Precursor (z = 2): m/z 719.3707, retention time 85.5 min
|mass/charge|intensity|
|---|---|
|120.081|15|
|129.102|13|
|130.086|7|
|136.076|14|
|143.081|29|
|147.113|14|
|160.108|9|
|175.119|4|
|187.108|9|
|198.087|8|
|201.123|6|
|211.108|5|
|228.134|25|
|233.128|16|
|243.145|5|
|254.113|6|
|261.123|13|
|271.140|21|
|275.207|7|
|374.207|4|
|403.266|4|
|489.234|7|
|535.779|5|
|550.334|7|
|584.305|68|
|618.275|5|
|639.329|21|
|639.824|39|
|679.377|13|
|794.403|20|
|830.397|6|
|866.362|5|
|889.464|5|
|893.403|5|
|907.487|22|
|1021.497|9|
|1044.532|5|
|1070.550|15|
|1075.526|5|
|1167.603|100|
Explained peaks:
120.081	Imm-F
129.102	y1-H2O
130.086	y1-NH3
136.076	Imm-Y
143.081	b1
147.113	y1
233.128	PY-CO internal
243.145	a2
254.113	b2-NH3
261.123	PY internal
271.140	b2
275.207	y2
374.207	PYL internal
403.266	y3
489.234	PYLD internal
535.779	y8(2+)
550.334	y4
584.305	y9(2+)
618.275	PYLDE internal
639.329	y10-H2O(2+)
639.824	y10-NH3(2+)
679.377	y5
794.403	y6
907.487	y7
1070.550	y8
1167.603	y9
Hits:
#1 [+43.0058]-VQPYLDEFQKK [85%]
#2 none of these [15%]
Modifications: carbamylation on the N-terminus
Elemental formula: C66H100N16O20
Calculated monoisotopic mass: 1436.7300 Da
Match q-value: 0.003
From protein: Apolipoprotein A-I (APOA1, P15497)
Position in protein: 120-130
Protein's organism: Bos taurus
Order not fixed by the main ion series: none

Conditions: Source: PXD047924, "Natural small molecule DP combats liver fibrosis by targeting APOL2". Material from Homo sapiens was analysed. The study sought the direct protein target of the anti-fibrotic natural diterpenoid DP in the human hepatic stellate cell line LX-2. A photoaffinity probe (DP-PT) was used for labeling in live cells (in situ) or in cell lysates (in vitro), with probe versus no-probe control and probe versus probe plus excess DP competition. Experimental condition: strain: LX-2; material: hepatic stellate cell lysate (in vitro labeling); comparison: 10 µM DP-PT probe versus 10 µM DP-PT probe plus 50 µM DP. Proteins were proteolysed with trypsin. MS instrument: Q Exactive | fragmentation: HCD.